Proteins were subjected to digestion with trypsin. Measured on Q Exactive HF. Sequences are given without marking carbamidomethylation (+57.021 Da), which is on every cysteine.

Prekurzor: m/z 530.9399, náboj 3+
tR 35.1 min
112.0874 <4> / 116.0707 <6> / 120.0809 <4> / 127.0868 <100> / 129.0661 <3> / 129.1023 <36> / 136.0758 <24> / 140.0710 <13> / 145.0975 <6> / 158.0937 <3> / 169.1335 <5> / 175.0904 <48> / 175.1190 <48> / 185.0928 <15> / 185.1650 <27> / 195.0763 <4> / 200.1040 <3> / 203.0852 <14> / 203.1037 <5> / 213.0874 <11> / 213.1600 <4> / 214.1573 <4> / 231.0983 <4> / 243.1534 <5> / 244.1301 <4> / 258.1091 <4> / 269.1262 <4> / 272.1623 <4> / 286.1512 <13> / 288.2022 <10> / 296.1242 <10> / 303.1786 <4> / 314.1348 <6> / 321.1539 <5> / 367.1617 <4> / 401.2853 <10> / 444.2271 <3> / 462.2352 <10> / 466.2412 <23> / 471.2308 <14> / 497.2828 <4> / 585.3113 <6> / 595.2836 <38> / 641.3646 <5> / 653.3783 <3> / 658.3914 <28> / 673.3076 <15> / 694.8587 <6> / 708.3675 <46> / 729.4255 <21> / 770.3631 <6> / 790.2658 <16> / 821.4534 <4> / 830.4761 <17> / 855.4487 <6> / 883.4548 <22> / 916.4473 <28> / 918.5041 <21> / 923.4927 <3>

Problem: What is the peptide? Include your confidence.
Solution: AMAQRDPLIEYQR
Est. probability: 0.99
Close rivals: n/a

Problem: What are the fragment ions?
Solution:
| m/z | ion |
|---|---|
| 175.1190 | y1 |
| 303.1786 | y2 |
| 466.2412 | y3 |
| 595.2836 | y4 |
| 708.3675 | y5 |
| 821.4534 | y6 |
| 918.5041 | y7 |
| 203.0852 | b2 |
| 673.3076 | b6 |
| 770.3631 | b7 |
| 158.0937 | y1-NH3 |
| 286.1512 | y2-NH3 |
| 175.0904 | a2 |
| 185.0928 | internal DP-CO |
| 200.1040 | internal AQ |
| 213.0874 | internal DP |
| 471.2308 | internal AQRD |
| 112.0874 | imm. R-NH3 |
| 136.0758 | imm. Y |
Looks chimeric with: ETTAQEILR [z=2] - b2 231.0983, y2 288.2022, y3 401.2853, y5 658.3914, y6 729.4255, y7 830.4761